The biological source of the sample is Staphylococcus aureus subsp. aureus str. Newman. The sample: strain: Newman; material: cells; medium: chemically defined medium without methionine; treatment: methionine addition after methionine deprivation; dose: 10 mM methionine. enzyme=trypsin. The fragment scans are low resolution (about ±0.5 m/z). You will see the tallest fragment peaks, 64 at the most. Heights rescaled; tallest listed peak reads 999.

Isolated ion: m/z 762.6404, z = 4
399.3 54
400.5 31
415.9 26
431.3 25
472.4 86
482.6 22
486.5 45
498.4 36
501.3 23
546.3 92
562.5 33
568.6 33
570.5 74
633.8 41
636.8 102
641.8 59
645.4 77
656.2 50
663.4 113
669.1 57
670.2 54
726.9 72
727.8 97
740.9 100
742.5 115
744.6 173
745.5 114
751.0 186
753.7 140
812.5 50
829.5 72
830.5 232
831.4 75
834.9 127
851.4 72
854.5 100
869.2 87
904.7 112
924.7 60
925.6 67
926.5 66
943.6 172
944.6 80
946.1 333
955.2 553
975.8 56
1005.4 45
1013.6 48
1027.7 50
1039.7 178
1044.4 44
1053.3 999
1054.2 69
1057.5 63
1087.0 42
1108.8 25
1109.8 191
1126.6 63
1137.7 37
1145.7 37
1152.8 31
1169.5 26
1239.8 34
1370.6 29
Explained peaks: {"431.3": "y3", "546.3": "y4", "645.4": "y5", "830.5": "y7", "415.9": "y7²⁺", "943.6": "y8", "570.5": "y10²⁺", "904.7": "b15²⁺", "955.2": "b16²⁺", "1053.3": "b18²⁺", "1109.8": "b19²⁺", "834.9": "b22³⁺", "742.5": "y6-NH3", "812.5": "y7-H2O", "869.2": "y15-H2O²⁺", "946.1": "b16-H2O²⁺", "831.4": "y7 iso1", "944.6": "y8 iso1"}
Best match: YIVDK[Label:13C(6)15N(2)]EVSMGYDHVYTPVLANVDLYK[Label:13C(6)15N(2)]
Confidence in the match: highly likely, 90%
Theoretical neutral mass: 3046.5333 Da
Error: -0.3 ppm
Share of listed intensity explained: 53%
Source protein: Threonine--tRNA ligase (thrS, A6QHL6)
Order not shown by the fragments: Y1-Y15, P17-V18, A20-N21, L24-K26